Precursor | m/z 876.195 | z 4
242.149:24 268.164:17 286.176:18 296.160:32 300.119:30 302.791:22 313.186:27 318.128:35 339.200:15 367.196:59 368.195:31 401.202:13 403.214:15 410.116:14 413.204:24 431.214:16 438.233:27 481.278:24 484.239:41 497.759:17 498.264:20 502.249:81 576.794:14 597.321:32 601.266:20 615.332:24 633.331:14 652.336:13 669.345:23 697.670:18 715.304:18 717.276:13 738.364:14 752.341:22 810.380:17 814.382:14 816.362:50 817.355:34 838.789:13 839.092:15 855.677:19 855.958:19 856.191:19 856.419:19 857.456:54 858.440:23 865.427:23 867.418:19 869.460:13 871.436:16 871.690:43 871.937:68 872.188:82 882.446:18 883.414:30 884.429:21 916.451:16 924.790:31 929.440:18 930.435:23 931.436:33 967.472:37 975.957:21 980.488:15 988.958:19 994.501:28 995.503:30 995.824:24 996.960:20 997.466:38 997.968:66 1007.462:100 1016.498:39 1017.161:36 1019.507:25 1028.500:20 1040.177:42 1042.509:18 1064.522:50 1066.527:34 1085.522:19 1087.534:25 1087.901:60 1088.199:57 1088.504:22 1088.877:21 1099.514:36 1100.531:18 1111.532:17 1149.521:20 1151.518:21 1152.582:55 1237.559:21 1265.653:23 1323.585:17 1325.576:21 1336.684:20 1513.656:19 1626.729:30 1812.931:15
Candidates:
* QLAAAFQEEFTVREDLM[Oxidation]GLAIGTHGANIQQAR - probable, 90%
Modified residues: oxidation on M17 | Intensity explained: 34% | Protein's organism: Mus musculus | Observed mass: 3500.751 Da
Annotation: 872.19 (precursor-NH3++++ M+1); 871.94 (precursor-NH3++++); 997.97 (y19-NH3++ M+1); 367.20 (b4-NH3); 1152.58 (y11); 857.46 (y8); 871.69 (precursor-H2O++++); 1040.18 (y28+++); 1016.50 (y27+++); 997.47 (y19-NH3++); 967.47 (y26+++); 296.16 (b3-NH3); 924.79 (y25+++); 995.50 (y9 M+1); 994.50 (y9); 313.19 (b3); 438.23 (b5-NH3); 1087.53 (y30+++); 242.15 (b2); 1265.65 (y12); 1336.68 (y13); 498.26 (y9++ M+1); 882.45 (b24+++); 497.76 (y9++); 916.45 (b16-NH3++); 576.79 (y11++); 633.33 (y12++)

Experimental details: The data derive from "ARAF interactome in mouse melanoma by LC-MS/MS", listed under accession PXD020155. Source species: Mus musculus. The sample: strain: NRAS-mutated mouse melanoma cells; material: cultured melanoma cells; medium: HAM F-12 with 10% fetal bovine serum; extract: anti-ARAF immunoprecipitation, on-bead tryptic digest. Protein digestion was performed with trypsin. The instrument was Q Exactive HF-X, and the fragmentation method was HCD.